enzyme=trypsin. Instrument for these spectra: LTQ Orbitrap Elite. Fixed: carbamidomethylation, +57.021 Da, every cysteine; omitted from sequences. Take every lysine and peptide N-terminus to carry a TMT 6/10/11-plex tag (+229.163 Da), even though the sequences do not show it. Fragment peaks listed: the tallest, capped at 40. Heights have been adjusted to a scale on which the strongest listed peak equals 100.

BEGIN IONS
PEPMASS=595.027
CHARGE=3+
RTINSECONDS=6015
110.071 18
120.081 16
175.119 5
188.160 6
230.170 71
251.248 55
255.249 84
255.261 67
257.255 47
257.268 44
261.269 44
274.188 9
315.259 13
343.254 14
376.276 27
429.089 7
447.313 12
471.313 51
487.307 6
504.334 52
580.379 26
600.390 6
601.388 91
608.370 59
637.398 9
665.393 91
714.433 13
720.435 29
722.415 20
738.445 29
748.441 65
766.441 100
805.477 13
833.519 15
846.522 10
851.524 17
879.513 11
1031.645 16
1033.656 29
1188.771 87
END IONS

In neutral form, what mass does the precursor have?
Multiplying (m/z − 1.00728) by 3 gives a neutral mass of 1782.059 Da.

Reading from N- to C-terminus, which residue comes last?
Residue: lysine (K).

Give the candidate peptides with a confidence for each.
{"LQHGTIVGFPGAK": "confident"}

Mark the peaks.
mz,ion
110.071,H immonium
120.081,F immonium
230.170,whole tag
315.259,a1
343.254,b1
376.276,y1
447.313,y2
471.313,b2
487.307,y3-NH3
504.334,y3
580.379,a3
601.388,y4
608.370,b3
637.398,a4
665.393,b4
738.445,a5
766.441,b5
805.477,y6

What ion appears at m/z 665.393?
It is b4 at m/z 665.393: the first 4 residues (LQHG), charge 1+.

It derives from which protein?
Glutamate dehydrogenase (A0A3Q2DEG7), residues 306 to 318.